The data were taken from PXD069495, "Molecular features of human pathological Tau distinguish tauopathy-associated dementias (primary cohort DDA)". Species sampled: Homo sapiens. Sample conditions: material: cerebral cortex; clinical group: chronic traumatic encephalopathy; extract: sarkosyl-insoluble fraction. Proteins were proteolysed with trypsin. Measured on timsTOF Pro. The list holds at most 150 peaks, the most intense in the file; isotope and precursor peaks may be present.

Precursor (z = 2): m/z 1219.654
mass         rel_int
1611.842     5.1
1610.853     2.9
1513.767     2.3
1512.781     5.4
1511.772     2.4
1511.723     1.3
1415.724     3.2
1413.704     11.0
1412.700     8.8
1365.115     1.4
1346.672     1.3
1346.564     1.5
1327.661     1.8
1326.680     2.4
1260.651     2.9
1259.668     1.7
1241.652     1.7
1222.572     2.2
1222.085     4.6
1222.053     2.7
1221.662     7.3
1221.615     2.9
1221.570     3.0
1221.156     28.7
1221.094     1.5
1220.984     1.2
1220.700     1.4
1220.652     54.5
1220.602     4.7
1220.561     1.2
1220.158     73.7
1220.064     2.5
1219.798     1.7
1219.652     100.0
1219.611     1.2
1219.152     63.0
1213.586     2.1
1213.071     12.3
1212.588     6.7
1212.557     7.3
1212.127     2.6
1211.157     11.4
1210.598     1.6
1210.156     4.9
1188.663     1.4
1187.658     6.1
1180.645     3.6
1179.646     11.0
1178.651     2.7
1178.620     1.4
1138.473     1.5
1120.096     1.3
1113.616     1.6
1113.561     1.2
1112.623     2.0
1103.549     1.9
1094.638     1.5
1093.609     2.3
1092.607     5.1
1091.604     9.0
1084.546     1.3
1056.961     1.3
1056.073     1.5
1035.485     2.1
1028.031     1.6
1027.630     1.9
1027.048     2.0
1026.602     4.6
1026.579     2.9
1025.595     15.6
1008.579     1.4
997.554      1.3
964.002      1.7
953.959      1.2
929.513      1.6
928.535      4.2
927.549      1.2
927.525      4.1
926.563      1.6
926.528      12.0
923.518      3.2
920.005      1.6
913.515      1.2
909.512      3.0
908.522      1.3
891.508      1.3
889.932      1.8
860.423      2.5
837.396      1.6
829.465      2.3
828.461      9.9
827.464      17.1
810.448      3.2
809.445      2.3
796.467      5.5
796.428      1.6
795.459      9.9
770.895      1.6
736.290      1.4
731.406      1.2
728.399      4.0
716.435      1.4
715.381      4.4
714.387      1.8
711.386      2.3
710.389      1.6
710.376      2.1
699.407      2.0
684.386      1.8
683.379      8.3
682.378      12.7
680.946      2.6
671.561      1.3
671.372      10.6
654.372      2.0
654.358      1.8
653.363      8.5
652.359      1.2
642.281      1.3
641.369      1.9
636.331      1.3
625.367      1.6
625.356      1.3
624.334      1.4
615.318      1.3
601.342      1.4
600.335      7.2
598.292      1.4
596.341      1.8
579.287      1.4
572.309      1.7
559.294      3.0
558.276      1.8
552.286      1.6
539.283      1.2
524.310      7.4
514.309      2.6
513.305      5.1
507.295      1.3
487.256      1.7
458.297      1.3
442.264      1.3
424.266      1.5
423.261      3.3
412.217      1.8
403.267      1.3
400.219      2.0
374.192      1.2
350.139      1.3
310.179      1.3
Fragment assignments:
| m/z | ion |
|---|---|
| 310.179 | y(2) |
| 423.261 | y(3) |
| 524.310 | y(4) |
| 625.356 | y(5) |
| 682.378 | y(6) |
| 795.459 | y(7) |
| 923.518 | y(8) |
| 1091.604 | y(10) |
| 1178.651 | y(11) |
| 1412.700 | y(13) |
| 1511.772 | y(14) |
| 1610.853 | y(15) |
| 1027.048 | y(20)(2+) |
| 513.305 | b(5) |
| 600.335 | b(6) |
| 671.372 | b(7) |
| 728.399 | b(8) |
| 827.464 | b(9) |
| 926.528 | b(10) |
| 1025.595 | b(11) |
| 1112.623 | b(12) |
| 1259.668 | b(13) |
| 1346.672 | b(14) |
| 653.363 | b(7)-H2O |
| 654.358 | b(7)-NH3 |
| 710.389 | b(8)-H2O |
| 809.445 | b(9)-H2O |
| 810.448 | b(9)-NH3 |
| 908.522 | b(10)-H2O |
| 909.512 | b(10)-NH3 |
| 1008.579 | b(11)-NH3 |
| 1094.638 | b(12)-H2O |
| 1241.652 | b(13)-H2O |
| 1210.156 | precursor-H2O(2+) |
| 1219.152 | precursor(2+) |
| 400.219 | int. SALQ |
| 424.266 | y(3) 13C |
| 514.309 | b(5) 13C |
| 601.342 | b(6) 13C |
| 654.372 | b(7)-H2O 13C |
| 683.379 | y(6) 13C |
| 684.386 | y(6) 13C2 |
| 711.386 | b(8)-H2O 13C |
| 796.467 | y(7) 13C |
| 828.461 | b(9) 13C |
| 829.465 | b(9) 13C2 |
| 927.525 | b(10) 13C |
| 928.535 | b(10) 13C2 |
| 1026.602 | b(11) 13C |
| 1092.607 | y(10) 13C |
| 1093.609 | y(10) 13C2 |
| 1179.646 | y(11) 13C |
| 1180.645 | y(11) 13C2 |
| 1219.652 | precursor(2+) 13C |
| 1220.158 | precursor(2+) 13C2 |
| 1220.652 | precursor(2+) 13C3 |
| 1413.704 | y(13) 13C |
| 1512.781 | y(14) 13C |
Leading candidate: ISALQSAGVVVSM[Oxidation]SPAQLGTTIYK at M+1 (probable, 90%)
Mods: oxidation on M13; Molecular formula: C107H181N27O35S; Theoretical neutral mass: 2436.2934 Da; Matched intensity: 70%; Bonds covered: 18 of 23; Protein's organism: Homo sapiens; Measured neutral mass: 2437.293 Da (M+1 peak)